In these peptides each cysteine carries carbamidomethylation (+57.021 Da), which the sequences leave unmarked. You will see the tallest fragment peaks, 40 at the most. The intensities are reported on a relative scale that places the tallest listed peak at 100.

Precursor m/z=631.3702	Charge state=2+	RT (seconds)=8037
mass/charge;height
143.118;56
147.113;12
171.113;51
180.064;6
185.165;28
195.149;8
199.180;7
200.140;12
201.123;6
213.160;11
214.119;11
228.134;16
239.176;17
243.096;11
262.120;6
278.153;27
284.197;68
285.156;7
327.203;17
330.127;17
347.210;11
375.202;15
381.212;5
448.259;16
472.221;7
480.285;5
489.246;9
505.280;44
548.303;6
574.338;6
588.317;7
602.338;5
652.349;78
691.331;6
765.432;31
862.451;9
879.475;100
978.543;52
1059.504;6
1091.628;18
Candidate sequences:
1. GILVNIFGGIMK, very high
Bond coverage: 9 of 11
Taxon: Bdellovibrio bacteriovorus
Order taken from the database: G1-I2, G9-I10
Fragment ions: 143.118 a2+, 147.113 y1+, 171.113 b2+, 185.165 internal LV-CO, 200.140 internal NI-CO, 213.160 internal LV, 214.119 internal VN, 228.134 internal NI, 262.120 internal FGG, 278.153 y2+, 284.197 b3+, 327.203 internal LVN, 375.202 internal NIF, 448.259 y4+, 480.285 b5-NH3+, 505.280 y5+, 652.349 y6+, 765.432 y7+, 862.451 y8-NH3+, 879.475 y8+, 978.543 y9+, 1091.628 y10+

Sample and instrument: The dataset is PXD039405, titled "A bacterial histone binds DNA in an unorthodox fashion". Sample conditions: organism: Bdellovibrio bacteriovorus; material: cells; extract: whole cell extract; method: Q Exactive, HCD, 120 min gradient. Proteins were subjected to digestion with trypsin. Fragmentation was done with HCD.